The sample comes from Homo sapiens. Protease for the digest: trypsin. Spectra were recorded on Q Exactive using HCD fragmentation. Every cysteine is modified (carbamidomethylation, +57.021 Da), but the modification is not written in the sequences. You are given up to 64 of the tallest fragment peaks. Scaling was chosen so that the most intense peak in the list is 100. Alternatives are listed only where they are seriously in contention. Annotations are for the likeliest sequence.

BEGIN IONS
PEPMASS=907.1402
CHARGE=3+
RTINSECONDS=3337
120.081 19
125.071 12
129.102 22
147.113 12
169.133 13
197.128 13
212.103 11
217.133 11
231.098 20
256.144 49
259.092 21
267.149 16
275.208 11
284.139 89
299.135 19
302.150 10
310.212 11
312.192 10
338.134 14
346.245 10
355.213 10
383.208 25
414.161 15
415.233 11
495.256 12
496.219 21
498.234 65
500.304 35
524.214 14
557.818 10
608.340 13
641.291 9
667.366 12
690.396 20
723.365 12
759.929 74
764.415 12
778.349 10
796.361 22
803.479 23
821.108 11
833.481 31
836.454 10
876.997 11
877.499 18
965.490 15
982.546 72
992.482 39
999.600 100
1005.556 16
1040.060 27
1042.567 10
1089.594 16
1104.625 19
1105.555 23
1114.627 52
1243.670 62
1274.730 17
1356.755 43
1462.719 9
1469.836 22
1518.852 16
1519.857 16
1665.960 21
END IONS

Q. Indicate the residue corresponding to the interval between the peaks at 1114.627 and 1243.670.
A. Here the gap is 129.043, a match for glutamate (E) with its residue mass of 129.043.

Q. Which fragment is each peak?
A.
- 129.102: y1-H2O
- 147.113: y1
- 169.133: internal-PV-CO
- 197.128: internal-PV
- 212.103: internal-PN
- 231.098: a2
- 256.144: internal-PW-CO
- 259.092: b2
- 275.208: y2
- 284.139: internal-PW
- 299.135: internal-PNS
- 310.212: internal-PVL
- 338.134: b3-H2O
- 346.245: y3
- 383.208: internal-PWV
- 414.161: internal-DPNS
- 495.256: internal-PNSPV
- 498.234: internal-PWVD
- 500.304: y9 2+
- 524.214: b4-H2O
- 557.818: y10 2+
- 608.340: internal-PNSPVL
- 641.291: b5
- 667.366: internal-PVLLED
- 690.396: y6
- 803.479: y7
- 821.108: y22 3+
- 833.481: y15 2+
- 876.997: y16 2+
- 877.499: y16 2+ M+1
- 982.546: y18 2+
- 999.600: y9
- 1040.060: y19 2+
- 1089.594: y20 2+
- 1114.627: y10
- 1243.670: y11
- 1356.755: y12
- 1469.836: y13
- 1665.960: y15

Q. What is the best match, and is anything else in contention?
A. EEPWVDPNSPVLLEDPVLCALAKK
Est. probability: 99%